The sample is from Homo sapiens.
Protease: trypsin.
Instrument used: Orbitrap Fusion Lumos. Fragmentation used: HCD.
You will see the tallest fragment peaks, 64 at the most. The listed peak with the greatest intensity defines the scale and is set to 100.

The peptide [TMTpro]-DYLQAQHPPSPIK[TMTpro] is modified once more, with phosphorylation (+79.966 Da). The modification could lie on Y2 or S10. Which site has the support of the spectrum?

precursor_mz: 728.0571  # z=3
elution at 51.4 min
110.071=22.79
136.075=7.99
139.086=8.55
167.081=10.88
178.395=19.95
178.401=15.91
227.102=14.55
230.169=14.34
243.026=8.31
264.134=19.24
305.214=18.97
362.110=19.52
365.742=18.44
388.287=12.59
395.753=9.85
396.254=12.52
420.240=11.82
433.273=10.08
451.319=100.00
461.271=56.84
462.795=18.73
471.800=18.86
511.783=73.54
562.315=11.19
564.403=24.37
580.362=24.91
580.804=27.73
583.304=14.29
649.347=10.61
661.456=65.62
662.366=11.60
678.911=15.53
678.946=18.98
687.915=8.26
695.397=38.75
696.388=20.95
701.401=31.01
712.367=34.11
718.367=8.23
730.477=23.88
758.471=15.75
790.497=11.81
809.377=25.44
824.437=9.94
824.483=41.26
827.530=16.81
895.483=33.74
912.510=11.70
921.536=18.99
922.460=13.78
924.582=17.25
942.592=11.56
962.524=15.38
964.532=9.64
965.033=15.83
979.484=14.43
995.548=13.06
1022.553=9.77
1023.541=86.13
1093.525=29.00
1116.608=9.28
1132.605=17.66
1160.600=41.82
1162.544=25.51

Checked against y6++ at 511.783, b6 at 1023.541 and b7 at 1160.600: S10 fits, no fit for Y2. Answer: S10 ([TMTpro]-DYLQAQHPPS[Phospho]PIK[TMTpro]).

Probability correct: 0.99
Peak identities: imm(H) = 110.07, imm(Y) = 136.08, intact tag = 305.21, internal PPS[Phospho] = 362.11, y4-H3PO4++ = 365.74, b1 = 420.24, y1 = 451.32, y6-H3PO4++ = 462.80, y6++ = 511.78, y2 = 564.40, b7++ = 580.80, b2 = 583.30, y3 = 661.46, parent-H3PO4+++ = 695.40, b3 = 696.39, b10-H3PO4++ = 712.37, y4-H3PO4 = 730.48, y5-H3PO4 = 827.53, b5 = 895.48, y6-H3PO4 = 924.58, a6 = 995.55, y6 = 1022.55, b6 = 1023.54, a7 = 1132.61, b7 = 1160.60